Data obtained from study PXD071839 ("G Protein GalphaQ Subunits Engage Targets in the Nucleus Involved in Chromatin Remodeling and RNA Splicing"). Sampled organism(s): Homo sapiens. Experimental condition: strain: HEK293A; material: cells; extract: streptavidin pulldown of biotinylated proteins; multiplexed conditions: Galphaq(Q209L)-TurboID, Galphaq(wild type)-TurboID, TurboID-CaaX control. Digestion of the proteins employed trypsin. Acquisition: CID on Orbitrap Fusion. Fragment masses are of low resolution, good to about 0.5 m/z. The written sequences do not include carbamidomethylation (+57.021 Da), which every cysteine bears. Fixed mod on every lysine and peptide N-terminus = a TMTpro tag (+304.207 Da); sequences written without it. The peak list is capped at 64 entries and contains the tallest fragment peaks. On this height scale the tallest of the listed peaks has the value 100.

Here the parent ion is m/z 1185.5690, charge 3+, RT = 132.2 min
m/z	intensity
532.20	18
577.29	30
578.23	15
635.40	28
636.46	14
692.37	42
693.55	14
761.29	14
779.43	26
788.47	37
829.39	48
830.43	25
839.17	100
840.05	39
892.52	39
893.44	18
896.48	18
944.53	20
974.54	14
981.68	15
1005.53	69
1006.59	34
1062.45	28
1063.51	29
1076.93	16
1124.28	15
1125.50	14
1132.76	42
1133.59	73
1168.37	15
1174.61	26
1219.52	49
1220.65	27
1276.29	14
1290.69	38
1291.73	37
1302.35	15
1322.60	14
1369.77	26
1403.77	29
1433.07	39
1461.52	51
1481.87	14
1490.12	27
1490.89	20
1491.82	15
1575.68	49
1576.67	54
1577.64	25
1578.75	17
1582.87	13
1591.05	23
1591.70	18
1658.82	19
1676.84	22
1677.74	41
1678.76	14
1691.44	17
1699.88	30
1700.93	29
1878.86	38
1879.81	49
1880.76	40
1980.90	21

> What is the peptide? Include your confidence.
* SNADSLIGLDLSSVSDTPCVSSTDHDSDTVR	0.99

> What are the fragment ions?
y5 at 577.29; y7 at 829.39; y8 at 944.53; y11 at 1219.52; y14 at 1575.68; y14++ at 788.47; y15++ at 839.17; y16++ at 896.48; y17 at 1878.86; y20++ at 1076.93; y21++ at 1132.76; b5 at 779.43; b6 at 892.52; b7 at 1005.53; b8 at 1062.45; b10 at 1290.69; b11 at 1403.77; b28++ at 1591.05; b5-H2O at 761.29; b14-H2O at 1658.82; b17-H2O++ at 981.68; y6 or b4 at 692.37; y28++ or b26++ at 1490.12; b14 or y15 at 1676.84; y5 13C at 578.23; y7 13C at 830.43; b6 13C at 893.44; b7 13C at 1006.59; y11 13C at 1220.65; b10 13C at 1291.73; y14 13C at 1576.67; y17 13C at 1879.81

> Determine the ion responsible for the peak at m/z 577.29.
m/z 577.29 = y5; the last 5 residues (SDTVR), charge 1+.